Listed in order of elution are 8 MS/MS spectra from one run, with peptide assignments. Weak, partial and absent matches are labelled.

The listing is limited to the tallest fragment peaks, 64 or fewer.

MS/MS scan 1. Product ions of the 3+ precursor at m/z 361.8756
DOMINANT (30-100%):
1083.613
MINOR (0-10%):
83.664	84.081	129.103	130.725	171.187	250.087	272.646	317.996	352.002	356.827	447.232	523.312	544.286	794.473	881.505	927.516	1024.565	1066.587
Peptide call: RRLNPNASR
Assignment confidence: 90%
Monoisotopic mass: 1082.6057 Da | Share of listed intensity explained: 80% | Bonds covered: 3 of 8 | Protein match: RNA-binding protein NOB1 (NOB1, Q9ULX3) | Position in protein: 397-405 | Measured neutral mass: 1082.605 Da
Peaks accounted for: [(272.646, "y5 2+"), (447.232, "y4"), (523.312, "b4-NH3"), (544.286, "y5"), (927.516, "y8"), (1083.613, "precursor")]

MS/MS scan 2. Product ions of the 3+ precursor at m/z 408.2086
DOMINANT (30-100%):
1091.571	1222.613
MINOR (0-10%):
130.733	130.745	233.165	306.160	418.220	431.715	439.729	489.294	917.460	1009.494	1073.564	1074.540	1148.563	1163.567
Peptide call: GRFGVERDRM
Assignment confidence: 90%
Monoisotopic mass: 1221.6037 Da | Share of listed intensity explained: 65% | Bonds covered: 5 of 9 | Protein match: Hematopoietic lineage cell-specific protein (HCLS1, P14317) | Position in protein: 85-94 | Measured neutral mass: 1221.604 Da
Peaks accounted for: [(306.160, "y2"), (418.220, "b4"), (431.715, "y7 2+"), (917.460, "b8"), (1009.494, "y8"), (1073.564, "b9"), (1148.563, "y9-NH3"), (1222.613, "precursor")]

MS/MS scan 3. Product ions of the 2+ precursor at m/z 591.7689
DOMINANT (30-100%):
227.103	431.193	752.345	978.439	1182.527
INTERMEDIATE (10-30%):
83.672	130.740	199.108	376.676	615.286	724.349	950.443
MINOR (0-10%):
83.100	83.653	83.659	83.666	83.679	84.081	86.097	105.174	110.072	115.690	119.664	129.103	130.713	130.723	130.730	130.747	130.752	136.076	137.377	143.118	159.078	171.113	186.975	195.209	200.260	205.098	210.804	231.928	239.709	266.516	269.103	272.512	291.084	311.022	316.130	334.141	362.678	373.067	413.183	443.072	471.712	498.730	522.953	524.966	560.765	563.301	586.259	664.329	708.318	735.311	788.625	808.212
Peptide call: RENNTHPEW
Assignment confidence: 98%
Monoisotopic mass: 1181.5214 Da | Share of listed intensity explained: 59% | Bonds covered: 4 of 8 | Protein match: Serine/threonine-protein kinase 26 (STK26, Q9P289) | Position in protein: 316-324 | Measured neutral mass: 1181.523 Da
Peaks accounted for: [(110.072, "imm H"), (205.098, "y1"), (316.130, "y2-H2O"), (334.141, "y2"), (376.676, "b6 2+"), (413.183, "y3-H2O"), (431.193, "y3"), (615.286, "b5"), (724.349, "a6"), (752.345, "b6"), (950.443, "a8"), (978.439, "b8"), (1182.527, "precursor")]

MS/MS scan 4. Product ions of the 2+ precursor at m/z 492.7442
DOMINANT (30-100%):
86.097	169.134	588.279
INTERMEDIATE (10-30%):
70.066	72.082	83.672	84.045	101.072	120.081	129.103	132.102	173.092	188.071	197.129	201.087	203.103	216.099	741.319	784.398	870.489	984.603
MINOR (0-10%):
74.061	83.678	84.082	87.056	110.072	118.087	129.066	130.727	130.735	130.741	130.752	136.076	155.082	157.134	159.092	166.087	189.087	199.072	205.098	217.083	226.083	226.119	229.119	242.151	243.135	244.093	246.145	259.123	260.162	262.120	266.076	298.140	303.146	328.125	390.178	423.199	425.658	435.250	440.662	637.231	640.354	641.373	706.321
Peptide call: AEPVPTSHF
Assignment confidence: 99%
Monoisotopic mass: 983.4712 Da | Share of listed intensity explained: 37% | Bonds covered: 6 of 8 | Protein match: Nck-associated protein 5-like (NCKAP5L, Q9HCH0) | Position in protein: 1104-1112 | Measured neutral mass: 983.474 Da
Peaks accounted for: [(70.066, "imm P"), (72.082, "imm V"), (74.061, "imm T"), (84.045, "imm E-H2O"), (110.072, "imm H"), (120.081, "imm F"), (166.087, "y1"), (173.092, "a2"), (201.087, "b2"), (298.140, "b3"), (303.146, "y2"), (390.178, "y3"), (423.199, "internal PTSH"), (588.279, "y5"), (784.398, "y7")]

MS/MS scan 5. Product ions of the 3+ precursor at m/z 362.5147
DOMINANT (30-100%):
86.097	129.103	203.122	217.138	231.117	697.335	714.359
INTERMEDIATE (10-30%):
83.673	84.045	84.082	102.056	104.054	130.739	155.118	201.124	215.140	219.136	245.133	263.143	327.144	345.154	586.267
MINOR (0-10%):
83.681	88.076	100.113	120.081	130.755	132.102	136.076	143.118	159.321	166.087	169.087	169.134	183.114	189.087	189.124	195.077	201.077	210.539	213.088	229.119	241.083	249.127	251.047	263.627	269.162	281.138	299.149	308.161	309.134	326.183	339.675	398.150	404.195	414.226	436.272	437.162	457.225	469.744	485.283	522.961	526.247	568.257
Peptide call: EEIKEMHGL
Assignment confidence: 99%
Monoisotopic mass: 1084.5223 Da | Share of listed intensity explained: 41% | Bonds covered: 7 of 8 | Protein match: BolA-like protein 3 (BOLA3, Q53S33) | Position in protein: 90-98 | Measured neutral mass: 1084.522 Da
Peaks accounted for: [(84.045, "imm E-H2O"), (84.082, "imm K-NH3"), (86.097, "imm L/I"), (102.056, "a1"), (104.054, "imm M"), (132.102, "y1"), (189.124, "y2"), (229.119, "y4 2+"), (241.083, "b2-H2O"), (326.183, "y3"), (398.150, "internal EMH"), (414.226, "y7 2+"), (457.225, "y4"), (469.744, "y8-H2O 2+"), (526.247, "internal KEMH"), (568.257, "y5-H2O"), (586.267, "y5"), (697.335, "y6-NH3"), (714.359, "y6")]

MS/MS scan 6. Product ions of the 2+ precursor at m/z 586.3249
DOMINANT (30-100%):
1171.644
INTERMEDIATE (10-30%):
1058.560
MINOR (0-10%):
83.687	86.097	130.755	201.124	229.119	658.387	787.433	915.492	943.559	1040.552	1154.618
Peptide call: REQEEIVRL
Assignment confidence: 60%
Next best: LSSPSPRISDI, probability 5%
More than one sequence is compatible with the scan.
Measured neutral mass: 1170.635 Da
Peaks accounted for (best match): [(86.097, "imm L/I"), (1040.552, "b8"), (1171.644, "precursor")]

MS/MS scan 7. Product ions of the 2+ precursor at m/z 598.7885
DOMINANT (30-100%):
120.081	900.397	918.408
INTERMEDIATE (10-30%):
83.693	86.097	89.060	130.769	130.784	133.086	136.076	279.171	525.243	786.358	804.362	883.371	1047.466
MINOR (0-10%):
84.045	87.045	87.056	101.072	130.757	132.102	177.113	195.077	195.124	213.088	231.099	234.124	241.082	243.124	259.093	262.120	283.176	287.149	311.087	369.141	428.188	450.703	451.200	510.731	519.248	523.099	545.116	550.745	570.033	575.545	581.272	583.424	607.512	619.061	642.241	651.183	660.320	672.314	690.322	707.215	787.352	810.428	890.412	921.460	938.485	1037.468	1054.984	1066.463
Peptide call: EEQRFNNFL
Assignment confidence: 99%
Monoisotopic mass: 1195.5622 Da | Share of listed intensity explained: 60% | Bonds covered: 6 of 8 | Protein match: X-ray repair cross-complementing protein 5 (XRCC5, P13010) | Position in protein: 651-659 | Measured neutral mass: 1195.562 Da
Peaks accounted for: [(84.045, "imm E-H2O"), (86.097, "imm L/I"), (87.056, "imm N"), (101.072, "imm Q"), (120.081, "imm F"), (132.102, "y1"), (231.099, "a2"), (234.124, "internal FN-CO"), (241.082, "b2-H2O"), (259.093, "b2"), (262.120, "internal FN"), (279.171, "y2"), (369.141, "b3-H2O"), (450.703, "b7-H2O 2+"), (525.243, "b4-H2O"), (672.314, "b5-H2O"), (690.322, "b5"), (786.358, "b6-H2O"), (804.362, "b6"), (810.428, "y6"), (890.412, "a7"), (900.397, "b7-H2O"), (918.408, "b7"), (921.460, "y7-NH3"), (938.485, "y7"), (1047.466, "b8-H2O")]

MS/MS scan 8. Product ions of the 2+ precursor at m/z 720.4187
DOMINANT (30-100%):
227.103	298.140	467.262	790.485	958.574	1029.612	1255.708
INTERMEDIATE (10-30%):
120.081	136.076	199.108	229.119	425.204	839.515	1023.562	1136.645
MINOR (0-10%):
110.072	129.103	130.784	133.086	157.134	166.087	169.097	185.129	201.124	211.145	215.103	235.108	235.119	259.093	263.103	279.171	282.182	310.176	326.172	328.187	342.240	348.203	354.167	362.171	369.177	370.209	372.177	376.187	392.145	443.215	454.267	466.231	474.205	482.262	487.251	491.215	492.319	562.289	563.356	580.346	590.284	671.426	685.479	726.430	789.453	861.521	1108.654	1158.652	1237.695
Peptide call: ALPEAPAPLLPHIT
Assignment confidence: 99%
Monoisotopic mass: 1438.8184 Da | Share of listed intensity explained: 67% | Bonds covered: 9 of 13 | Protein match: Bcl-2-like protein 13 (BCL2L13, Q9BXK5) | Position in protein: 337-350 | Measured neutral mass: 1438.823 Da
Peaks accounted for: [(110.072, "imm H"), (157.134, "a2"), (169.097, "internal AP"), (185.129, "b2"), (199.108, "internal PE-CO"), (211.145, "internal LP"), (227.103, "internal PE"), (235.119, "internal PH"), (282.182, "b3"), (298.140, "internal PEA"), (348.203, "internal LPH"), (369.177, "internal EAPA"), (370.209, "y3"), (454.267, "a5"), (466.231, "internal PEAPA"), (467.262, "y4"), (482.262, "b5"), (492.319, "internal PAPLL"), (580.346, "y5"), (671.426, "internal PLLPHI"), (790.485, "y7"), (861.521, "y8"), (958.574, "y9"), (1029.612, "y10"), (1158.652, "y11"), (1237.695, "y12-H2O"), (1255.708, "y12")]

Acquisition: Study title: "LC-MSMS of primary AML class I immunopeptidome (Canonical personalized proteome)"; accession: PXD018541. Organism of origin: Homo sapiens. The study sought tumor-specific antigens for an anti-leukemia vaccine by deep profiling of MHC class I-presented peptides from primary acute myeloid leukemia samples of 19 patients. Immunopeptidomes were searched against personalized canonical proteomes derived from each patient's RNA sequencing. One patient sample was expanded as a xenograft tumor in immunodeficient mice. Experimental condition: material: xenograft tumor from NSG mouse; clinical group: acute myeloid leukemia; extract: MHC class I peptides. The spectra come from peptides that were not subjected to protease digestion. Instrument used: Q Exactive HF.